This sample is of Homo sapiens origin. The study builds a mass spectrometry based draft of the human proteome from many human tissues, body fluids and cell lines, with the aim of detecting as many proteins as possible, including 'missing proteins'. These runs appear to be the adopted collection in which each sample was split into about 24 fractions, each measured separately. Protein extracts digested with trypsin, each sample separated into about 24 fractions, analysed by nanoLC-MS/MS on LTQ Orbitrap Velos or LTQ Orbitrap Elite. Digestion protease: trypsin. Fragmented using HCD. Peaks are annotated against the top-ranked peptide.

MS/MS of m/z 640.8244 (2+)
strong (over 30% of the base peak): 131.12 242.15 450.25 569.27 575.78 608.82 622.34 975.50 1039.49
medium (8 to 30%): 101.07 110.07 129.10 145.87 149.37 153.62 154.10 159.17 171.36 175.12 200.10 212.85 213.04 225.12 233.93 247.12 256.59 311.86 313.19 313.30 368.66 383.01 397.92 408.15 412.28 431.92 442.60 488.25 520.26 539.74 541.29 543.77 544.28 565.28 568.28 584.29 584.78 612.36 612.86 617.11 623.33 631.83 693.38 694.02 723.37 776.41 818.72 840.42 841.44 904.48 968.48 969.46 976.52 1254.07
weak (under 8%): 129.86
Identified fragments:
* 175.12 = y(1) +R
* 450.25 = y(3) +FQ
* 565.28 = y(4) +D
* 693.38 = y(5) +K
* 840.42 = y(6) +M(+15.99)
* 968.48 = y(7) +Q
* 1039.49 = y(8) +A
* 520.26 = y(8)++
* 584.29 = y(9)++ +Q
* 242.15 = b(2) +LQ
* 313.19 = b(3) +A
* 776.41 = y(6)-CH4SO
* 975.50 = y(8)-CH4SO
* 488.25 = y(8)-CH4SO++
* 575.78 = y(9)-NH3++
* 225.12 = b(2)-NH3
* 631.83 = prec-H2O++
* 101.07 = imm Q
Assignment: LQAQM(+15.99)KDFQR
Posterior probability: 99%
Chemical formula: C54H89N17O17S
Monoisotopic mass: 1279.6343 Da
Cleavages seen: 8 of 9
Protein: Myosin-11 (MYH11, P35749)
Residues: 1650-1659
Protein's organism: Homo sapiens
Measured neutral mass: 1279.634 Da
Order taken from the database: F8-Q9